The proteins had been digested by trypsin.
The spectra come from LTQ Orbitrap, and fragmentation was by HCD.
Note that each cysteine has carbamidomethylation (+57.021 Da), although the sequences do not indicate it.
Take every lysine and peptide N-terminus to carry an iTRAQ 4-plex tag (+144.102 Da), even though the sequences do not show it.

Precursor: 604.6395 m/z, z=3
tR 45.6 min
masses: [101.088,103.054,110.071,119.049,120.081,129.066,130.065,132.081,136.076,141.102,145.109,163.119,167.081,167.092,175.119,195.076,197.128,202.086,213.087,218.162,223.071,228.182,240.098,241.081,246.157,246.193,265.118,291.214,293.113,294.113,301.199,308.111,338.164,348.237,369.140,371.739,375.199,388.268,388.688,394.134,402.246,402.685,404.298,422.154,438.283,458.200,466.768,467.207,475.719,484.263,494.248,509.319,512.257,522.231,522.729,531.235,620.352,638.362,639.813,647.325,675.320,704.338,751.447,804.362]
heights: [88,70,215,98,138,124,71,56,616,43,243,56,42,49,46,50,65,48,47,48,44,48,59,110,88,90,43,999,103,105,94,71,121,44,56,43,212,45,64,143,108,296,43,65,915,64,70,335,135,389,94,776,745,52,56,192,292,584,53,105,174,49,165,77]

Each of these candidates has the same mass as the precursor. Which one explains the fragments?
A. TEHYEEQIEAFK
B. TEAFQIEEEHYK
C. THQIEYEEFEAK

The answer is A. Count the b and y ions that match: 14 for A, 3 for B and 3 for C.

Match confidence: very strong
Annotated peaks: 291.21: y1+ | 438.28: y2+ | 509.32: y3+ | 638.36: y4+ | 751.45: y5+ | 246.16: b1+ | 375.20: b2+ | 512.26: b3+ | 675.32: b4+ | 338.16: b4++ | 804.36: b5+ | 402.69: b5++ | 467.21: b6++ | 531.24: b7++ | 620.35: y4-H2O+ | 494.25: b3-H2O+ | 458.20: b6-H2O++ | 522.23: b7-H2O++ | 218.16: a1+ | 484.26: a3+ | 647.33: a4+ | 265.12: internal-YE-CO | 293.11: internal-YE | 422.15: internal-YEE | 110.07: immonium H | 120.08: immonium F | 136.08: immonium Y | 145.11: tag ion | 522.73: b7-H2O++ iso1